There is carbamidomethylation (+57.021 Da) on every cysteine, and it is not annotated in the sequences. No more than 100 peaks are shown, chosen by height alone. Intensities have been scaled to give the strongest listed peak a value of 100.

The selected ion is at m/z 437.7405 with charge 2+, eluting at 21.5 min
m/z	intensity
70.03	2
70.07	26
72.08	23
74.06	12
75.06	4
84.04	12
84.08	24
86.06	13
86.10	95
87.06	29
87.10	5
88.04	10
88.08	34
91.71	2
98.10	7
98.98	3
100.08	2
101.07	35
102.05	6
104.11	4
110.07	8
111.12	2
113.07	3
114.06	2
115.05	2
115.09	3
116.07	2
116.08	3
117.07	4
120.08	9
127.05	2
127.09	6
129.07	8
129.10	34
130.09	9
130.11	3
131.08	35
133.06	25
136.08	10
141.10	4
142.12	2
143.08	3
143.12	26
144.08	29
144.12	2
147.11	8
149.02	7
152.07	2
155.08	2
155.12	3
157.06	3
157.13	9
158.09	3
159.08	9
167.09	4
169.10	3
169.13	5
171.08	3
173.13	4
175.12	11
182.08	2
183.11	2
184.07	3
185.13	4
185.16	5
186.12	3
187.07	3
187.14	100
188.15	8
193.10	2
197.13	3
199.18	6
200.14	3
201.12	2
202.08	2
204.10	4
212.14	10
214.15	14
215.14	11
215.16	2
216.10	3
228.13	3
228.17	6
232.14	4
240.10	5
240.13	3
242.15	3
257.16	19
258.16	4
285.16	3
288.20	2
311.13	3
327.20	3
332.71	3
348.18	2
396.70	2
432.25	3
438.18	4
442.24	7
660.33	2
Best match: no reliable match
Observed mass: 873.466 Da

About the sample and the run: Proteolytic enzyme: trypsin. The data were collected using HCD fragmentation.